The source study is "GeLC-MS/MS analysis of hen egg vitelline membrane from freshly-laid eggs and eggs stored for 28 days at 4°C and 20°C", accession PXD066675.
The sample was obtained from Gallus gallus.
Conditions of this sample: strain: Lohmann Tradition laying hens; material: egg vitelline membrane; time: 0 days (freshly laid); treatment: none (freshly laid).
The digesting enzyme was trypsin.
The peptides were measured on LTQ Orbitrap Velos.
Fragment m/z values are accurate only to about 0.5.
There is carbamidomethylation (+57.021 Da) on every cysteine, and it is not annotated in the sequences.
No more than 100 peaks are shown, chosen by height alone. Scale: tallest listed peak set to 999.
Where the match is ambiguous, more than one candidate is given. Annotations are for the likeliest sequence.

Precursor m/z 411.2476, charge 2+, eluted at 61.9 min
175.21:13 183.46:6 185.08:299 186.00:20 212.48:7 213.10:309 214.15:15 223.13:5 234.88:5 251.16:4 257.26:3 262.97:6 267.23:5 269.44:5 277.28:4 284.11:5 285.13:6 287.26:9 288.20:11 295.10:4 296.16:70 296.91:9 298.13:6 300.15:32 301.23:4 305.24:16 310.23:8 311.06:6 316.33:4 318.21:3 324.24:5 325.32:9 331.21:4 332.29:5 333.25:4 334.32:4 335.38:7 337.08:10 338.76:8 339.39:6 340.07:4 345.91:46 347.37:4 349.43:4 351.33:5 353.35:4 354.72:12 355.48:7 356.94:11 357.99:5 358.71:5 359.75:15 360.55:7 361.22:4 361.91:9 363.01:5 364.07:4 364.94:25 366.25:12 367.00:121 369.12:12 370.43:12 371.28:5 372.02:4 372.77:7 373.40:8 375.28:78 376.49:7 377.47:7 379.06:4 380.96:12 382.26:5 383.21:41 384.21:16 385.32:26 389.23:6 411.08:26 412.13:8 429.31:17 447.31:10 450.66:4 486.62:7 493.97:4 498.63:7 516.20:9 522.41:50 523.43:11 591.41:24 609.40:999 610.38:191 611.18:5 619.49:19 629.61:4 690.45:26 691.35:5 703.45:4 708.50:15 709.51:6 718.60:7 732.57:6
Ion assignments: 375.28 -> y3 +SLR | 522.41 -> y4 +F | 609.40 -> y5 +S | 213.10 -> b2 +LV | 300.15 -> b3 +S | 591.41 -> y5-H2O | 690.45 -> y6-H2O | 345.91 -> y6-H2O^2 | 185.08 -> a2 | 523.43 -> y4 13C | 610.38 -> y5 13C | 691.35 -> y6-H2O 13C
Interpretation: LVSFSLR [0.99]
Modifications: none
Calculated monoisotopic mass: 820.4807 Da
Bonds covered: 3 of 6
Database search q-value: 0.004
Cleavage: one end was not made by the enzyme
Order not shown by the fragments: L1-V2, S5-R7